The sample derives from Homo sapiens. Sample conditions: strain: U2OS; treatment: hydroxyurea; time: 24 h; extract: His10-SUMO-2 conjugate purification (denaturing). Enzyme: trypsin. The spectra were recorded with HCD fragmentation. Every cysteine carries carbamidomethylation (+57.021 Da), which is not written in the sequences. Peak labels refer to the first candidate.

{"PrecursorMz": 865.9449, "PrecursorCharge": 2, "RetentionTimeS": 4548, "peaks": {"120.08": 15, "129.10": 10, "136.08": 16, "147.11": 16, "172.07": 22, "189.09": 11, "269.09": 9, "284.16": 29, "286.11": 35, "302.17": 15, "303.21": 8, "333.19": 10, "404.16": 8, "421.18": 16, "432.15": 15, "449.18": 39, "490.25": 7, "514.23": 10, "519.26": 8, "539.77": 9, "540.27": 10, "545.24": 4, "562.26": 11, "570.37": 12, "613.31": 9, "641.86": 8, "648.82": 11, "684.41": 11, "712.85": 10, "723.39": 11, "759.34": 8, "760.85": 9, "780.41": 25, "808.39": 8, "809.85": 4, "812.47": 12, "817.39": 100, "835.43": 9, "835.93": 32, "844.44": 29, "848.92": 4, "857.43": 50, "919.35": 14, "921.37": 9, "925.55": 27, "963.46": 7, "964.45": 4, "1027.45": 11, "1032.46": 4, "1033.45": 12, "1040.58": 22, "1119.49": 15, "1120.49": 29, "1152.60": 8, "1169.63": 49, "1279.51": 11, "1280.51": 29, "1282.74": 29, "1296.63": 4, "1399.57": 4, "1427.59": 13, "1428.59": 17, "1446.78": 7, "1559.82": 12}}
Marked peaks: {"147.11": "y1", "303.21": "y2", "570.37": "y5", "684.41": "y6", "812.47": "y7", "925.55": "y8", "1040.58": "y9", "1169.63": "y10", "641.86": "y11^2", "723.39": "y12^2", "1559.82": "y13", "780.41": "y13^2", "172.07": "b1", "286.11": "b2", "449.18": "b3", "562.26": "b4", "129.10": "y1-18", "1152.60": "y10-17", "269.09": "b2-17", "432.15": "b3-17", "545.24": "b4-17", "421.18": "a3", "857.43": "prec-17^2", "136.08": "Imm-Y"}
Interpretation: (carb)-QNYIEDLQNGPIRK [secure, 99%]
PTMs: carbamylation on the N-terminus; Formula: C74H119N23O25; Monoisotopic mass: 1729.8747 Da; Backbone bonds with an ion: 11 of 13; Taxon: Homo sapiens; Precursor neutral mass: 1729.875 Da; Order taken from the database: G10-I12